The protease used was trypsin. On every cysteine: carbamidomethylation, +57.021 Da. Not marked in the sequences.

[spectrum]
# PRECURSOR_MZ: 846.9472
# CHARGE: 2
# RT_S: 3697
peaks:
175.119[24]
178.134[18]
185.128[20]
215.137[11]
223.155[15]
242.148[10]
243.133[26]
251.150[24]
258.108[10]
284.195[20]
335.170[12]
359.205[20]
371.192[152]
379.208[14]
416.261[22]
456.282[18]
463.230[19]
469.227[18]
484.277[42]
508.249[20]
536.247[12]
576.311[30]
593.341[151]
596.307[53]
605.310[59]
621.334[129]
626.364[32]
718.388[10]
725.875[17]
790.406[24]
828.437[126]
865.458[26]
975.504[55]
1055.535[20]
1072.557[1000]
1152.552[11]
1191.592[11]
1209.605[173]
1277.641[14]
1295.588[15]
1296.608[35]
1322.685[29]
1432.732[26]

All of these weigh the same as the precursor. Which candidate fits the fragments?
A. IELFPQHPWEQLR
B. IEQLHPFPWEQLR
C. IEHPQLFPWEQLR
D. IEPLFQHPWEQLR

Candidate B, IEQLHPFPWEQLR.

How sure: almost certain
Annotation: 175.119 -> y1; 215.137 -> a2; 223.155 -> internal-LH-CO; 242.148 -> internal-QL; 243.133 -> b2; 251.150 -> internal-LH; 258.108 -> internal-EQ; 371.192 -> b3; 379.208 -> internal-QLH; 416.261 -> y3; 456.282 -> a4; 484.277 -> b4; 508.249 -> internal-EQLH; 593.341 -> a5; 596.307 -> y9-H2O++; 605.310 -> y9++; 621.334 -> b5; 718.388 -> b6; 725.875 -> y11++; 790.406 -> y12++; 828.437 -> y6; 865.458 -> b7; 975.504 -> y7; 1055.535 -> y8-NH3; 1072.557 -> y8; 1191.592 -> y9-H2O; 1209.605 -> y9; 1277.641 -> b10; 1322.685 -> y10; 1432.732 -> y11-H2O